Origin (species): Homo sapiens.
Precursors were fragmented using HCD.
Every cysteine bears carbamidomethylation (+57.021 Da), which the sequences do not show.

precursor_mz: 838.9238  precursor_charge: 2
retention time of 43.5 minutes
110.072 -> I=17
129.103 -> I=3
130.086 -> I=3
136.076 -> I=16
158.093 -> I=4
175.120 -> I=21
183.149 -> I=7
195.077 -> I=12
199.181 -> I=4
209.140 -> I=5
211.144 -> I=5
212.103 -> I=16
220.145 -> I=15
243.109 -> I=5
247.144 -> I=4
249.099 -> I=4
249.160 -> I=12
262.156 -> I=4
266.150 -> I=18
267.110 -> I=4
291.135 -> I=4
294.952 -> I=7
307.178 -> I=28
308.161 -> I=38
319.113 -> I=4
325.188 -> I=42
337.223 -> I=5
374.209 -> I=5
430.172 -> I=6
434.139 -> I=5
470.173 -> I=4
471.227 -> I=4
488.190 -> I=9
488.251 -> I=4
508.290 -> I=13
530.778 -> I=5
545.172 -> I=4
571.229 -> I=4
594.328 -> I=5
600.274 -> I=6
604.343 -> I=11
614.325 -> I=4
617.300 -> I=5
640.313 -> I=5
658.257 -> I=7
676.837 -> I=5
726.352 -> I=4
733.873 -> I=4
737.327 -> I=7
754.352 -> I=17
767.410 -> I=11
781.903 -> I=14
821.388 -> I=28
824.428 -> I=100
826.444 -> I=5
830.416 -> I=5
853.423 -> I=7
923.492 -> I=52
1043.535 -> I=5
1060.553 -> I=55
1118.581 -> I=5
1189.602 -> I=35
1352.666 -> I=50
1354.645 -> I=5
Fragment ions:
ion	m/z
y1 +R	175.120
y5	604.343
y6 +Y	767.410
y7 +G	824.428
y8 +V	923.492
y9 +H	1060.553
y9^2	530.778
y10 +E	1189.602
y11 +Y	1352.666
y11^2	676.837
y13^2 +PI	781.903
b2 +NP	212.103
b3 +I	325.188
b4 +Y	488.251
b5 +E	617.300
b6 +H	754.352
b7 +V	853.423
y1-17	158.093
y9-17	1043.535
b2-17	195.077
b3-18	307.178
b3-17	308.161
b4-17	471.227
b5-17	600.274
b6-17	737.327
precursor-17^2	830.416
int(PI-28)	183.149
int(PI)	211.144
int(EH-18)	249.099
int(EH)	267.110
int(PIY)	374.209
int(YEH)	430.172
int(PIYEH)	640.313
immonium H	110.072
immonium Y	136.076
Peptide matches:
* NPIYEHVGYTTLNR [almost certain, 99%]
Theoretical neutral mass: 1675.8318 Da
Matched intensity: 76%
Protein: N-chimaerin (CHN1, P15882)